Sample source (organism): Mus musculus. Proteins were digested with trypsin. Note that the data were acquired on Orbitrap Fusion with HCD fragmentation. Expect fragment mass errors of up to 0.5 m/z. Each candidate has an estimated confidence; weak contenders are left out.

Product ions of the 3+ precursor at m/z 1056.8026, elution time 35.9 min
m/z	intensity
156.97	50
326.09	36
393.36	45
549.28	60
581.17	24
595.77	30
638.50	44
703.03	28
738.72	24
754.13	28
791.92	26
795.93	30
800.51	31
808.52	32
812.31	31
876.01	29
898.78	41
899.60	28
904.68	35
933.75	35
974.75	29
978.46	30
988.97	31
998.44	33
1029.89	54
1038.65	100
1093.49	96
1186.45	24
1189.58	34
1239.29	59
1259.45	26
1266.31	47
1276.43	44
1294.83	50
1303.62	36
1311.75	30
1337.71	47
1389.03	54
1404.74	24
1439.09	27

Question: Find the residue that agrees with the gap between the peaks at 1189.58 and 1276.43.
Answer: Subtraction gives 86.85, which matches the residue mass of serine (S) (87.03).

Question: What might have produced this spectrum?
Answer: HGVVTSGPGGEDPIDSQMGASTNSSNHPMSSK, near certain

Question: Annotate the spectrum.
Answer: 393.36 is b4 | 549.28 is y5 | 581.17 is b6 | 703.03 is y14^2+ | 800.51 is y7 | 808.52 is b17-18^2+ | 812.31 is y24^3+ | 876.01 is y17^2+ | 933.75 is y18^2+ | 978.46 is b11 | 1038.65 is y20^2+ | 1093.49 is b12 | 1189.58 is y11 | 1259.45 is y12-17 | 1266.31 is y25^2+ | 1276.43 is y12 | 1294.83 is y26^2+ | 1303.62 is b14 | 1389.03 is y28^2+ | 1404.74 is y14

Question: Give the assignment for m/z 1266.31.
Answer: m/z 1266.31 is labelled y25^2+, which refers to the last 25 residues (PGGEDPIDSQMGASTNSSNHPMSSK), charge 2+.